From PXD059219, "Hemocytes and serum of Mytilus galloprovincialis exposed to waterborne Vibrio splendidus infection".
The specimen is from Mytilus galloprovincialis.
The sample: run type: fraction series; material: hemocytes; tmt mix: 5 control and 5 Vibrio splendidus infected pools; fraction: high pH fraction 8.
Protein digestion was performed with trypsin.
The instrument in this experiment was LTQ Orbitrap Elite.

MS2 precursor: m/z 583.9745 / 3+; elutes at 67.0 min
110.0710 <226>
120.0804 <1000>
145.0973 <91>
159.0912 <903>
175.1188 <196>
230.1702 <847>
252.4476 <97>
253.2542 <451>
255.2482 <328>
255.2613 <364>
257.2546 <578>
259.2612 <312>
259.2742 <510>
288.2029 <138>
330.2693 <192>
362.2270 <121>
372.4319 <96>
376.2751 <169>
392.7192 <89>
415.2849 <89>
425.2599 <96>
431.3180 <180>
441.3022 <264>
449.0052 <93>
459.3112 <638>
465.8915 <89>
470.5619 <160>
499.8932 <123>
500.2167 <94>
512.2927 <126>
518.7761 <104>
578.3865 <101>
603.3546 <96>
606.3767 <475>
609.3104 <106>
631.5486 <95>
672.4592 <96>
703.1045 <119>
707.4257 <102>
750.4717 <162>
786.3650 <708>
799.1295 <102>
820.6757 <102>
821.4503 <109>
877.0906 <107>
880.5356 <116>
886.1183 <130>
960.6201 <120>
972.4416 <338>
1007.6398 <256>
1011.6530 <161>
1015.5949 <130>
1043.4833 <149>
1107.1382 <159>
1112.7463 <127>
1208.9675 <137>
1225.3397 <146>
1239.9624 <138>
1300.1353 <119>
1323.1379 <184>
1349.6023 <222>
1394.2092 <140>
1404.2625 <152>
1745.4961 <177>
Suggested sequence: K(tmt)TFTAWC(cam)NSHLR
Certainty: near certain, 99%
Mods: a TMT 6/10/11-plex tag on K1 and carbamidomethylation on C7
Theoretical neutral mass: 1748.8983 Da
Precursor mass error: +1.9 ppm
Cleavages seen: 9 of 11
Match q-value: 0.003
Organism: Mytilus galloprovincialis
Stretches of unproven order: K1-T2, C7-N8
Fragment assignments: immonium F at 120.0804, immonium W at 159.0912, intact tag at 230.1702, y6 at 786.3650, b2 at 459.3112, b3 at 606.3767, y7 at 972.4416, b2-H2O at 441.3022, immonium H at 110.0710, y1 at 175.1188, a1 at 330.2693, a2 at 431.3180, y8 at 1043.4833, y2 at 288.2029, y4 at 512.2927, y5-NH3 at 609.3104, b4 at 707.4257, a3 at 578.3865, y3 at 425.2599